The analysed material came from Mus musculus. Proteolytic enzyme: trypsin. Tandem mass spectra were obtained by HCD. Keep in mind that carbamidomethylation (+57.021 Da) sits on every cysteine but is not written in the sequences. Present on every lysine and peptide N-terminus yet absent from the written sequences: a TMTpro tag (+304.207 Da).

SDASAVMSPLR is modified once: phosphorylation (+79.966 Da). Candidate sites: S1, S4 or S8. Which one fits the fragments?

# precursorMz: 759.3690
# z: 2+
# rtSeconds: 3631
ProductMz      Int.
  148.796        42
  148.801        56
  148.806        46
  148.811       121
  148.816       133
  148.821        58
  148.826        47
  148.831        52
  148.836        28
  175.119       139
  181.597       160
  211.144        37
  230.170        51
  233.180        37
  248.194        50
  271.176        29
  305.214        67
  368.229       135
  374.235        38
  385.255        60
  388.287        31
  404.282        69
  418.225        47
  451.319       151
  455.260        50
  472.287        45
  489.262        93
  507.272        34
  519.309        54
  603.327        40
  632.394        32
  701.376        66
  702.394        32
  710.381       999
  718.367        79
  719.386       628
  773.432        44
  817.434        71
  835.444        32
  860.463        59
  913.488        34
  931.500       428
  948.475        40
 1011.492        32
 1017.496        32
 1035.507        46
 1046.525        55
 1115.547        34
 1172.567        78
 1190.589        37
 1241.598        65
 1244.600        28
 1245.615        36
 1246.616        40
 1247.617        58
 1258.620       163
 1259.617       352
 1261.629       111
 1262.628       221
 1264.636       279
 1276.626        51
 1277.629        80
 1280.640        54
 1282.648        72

The peptide is S(ph)DASAVMSPLR, with the modification on S1. Checked against y(8) at 860.463, y(9) at 931.500 and y(10) at 1046.525: S1 fits, no fit for S4. The observation of y(8) at 860.463, y(9) at 931.500 and y(10) at 1046.525 is consistent with S1 and inconsistent with S8.

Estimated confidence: 99%
Peaks accounted for: 175.119 y(1) | 271.176 y(2)-NH3 | 305.214 cleaved tag | 368.229 y(3)-NH3 | 385.255 y(3) | 455.260 y(4)-NH3 | 472.287 y(4) | 489.262 b(2)-H3PO4 | 603.327 y(5) | 702.394 y(6) | 710.381 p-H3PO4²⁺ | 718.367 b(5)-H3PO4 | 773.432 y(7) | 817.434 b(6)-H3PO4 | 860.463 y(8) | 913.488 y(9)-H2O | 931.500 y(9) | 948.475 b(7)-H3PO4 | 1035.507 b(8)-H3PO4 | 1046.525 y(10)